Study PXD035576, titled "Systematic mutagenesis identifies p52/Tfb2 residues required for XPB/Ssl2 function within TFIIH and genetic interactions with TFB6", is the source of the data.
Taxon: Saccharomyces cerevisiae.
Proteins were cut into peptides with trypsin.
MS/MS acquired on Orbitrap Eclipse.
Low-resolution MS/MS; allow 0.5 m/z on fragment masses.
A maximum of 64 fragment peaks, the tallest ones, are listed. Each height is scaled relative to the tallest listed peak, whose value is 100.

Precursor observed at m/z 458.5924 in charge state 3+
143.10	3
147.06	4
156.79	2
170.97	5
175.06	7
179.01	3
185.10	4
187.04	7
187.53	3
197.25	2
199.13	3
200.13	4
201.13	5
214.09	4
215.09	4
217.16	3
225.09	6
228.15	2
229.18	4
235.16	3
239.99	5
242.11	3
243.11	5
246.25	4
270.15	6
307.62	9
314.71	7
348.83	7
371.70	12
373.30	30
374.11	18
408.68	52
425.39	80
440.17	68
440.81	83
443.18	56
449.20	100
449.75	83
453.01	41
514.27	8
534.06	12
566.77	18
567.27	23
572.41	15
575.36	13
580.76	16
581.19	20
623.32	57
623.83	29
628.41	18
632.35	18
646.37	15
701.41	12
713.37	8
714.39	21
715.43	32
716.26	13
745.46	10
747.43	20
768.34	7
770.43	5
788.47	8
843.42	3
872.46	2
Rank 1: KLASNLDEEKVK - near certain
Calculated monoisotopic mass: 1372.7562 Da
Mass error: -0.6 ppm
Matched intensity: 17%
Bond coverage: 7 of 11
From protein: Protein SCP160 (SCP160, P06105)
Position in protein: 322-333
Organism: Saccharomyces cerevisiae
Observed mass: 1372.755 Da
What each peak is: 147.06 -> y1; 246.25 -> y2; 632.35 -> y5; 747.43 -> y6; 567.27 -> y10++; 623.32 -> y11++; 242.11 -> b2; 514.27 -> b5; 371.70 -> b7++; 228.15 -> y2-H2O; 229.18 -> y2-NH3; 214.09 -> a2; 453.01 -> prec-H2O+++